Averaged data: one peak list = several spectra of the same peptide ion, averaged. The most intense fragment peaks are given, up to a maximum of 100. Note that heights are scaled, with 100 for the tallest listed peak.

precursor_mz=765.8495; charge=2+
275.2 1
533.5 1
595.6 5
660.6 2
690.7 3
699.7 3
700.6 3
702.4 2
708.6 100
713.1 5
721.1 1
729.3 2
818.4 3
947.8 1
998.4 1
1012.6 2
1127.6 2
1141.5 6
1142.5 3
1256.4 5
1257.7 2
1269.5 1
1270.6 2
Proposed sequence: DPEEIEREEEQK [secure]
Explained intensity: 78%
Cleavages seen: 6 of 11
Source protein: Small ribosomal subunit protein uS2B (rps002, Q9P546)
Species: Schizosaccharomyces pombe
Peak assignments: y2 275.2, y9^2+ 595.6, y11^2+ 708.6, b6 713.1, y6 818.4, b8 998.4, b9 1127.6, b10 1256.4

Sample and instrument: The material is from Schizosaccharomyces pombe. MS2 fragmentation method: CID. Expect fragment mass errors of up to 0.5 m/z.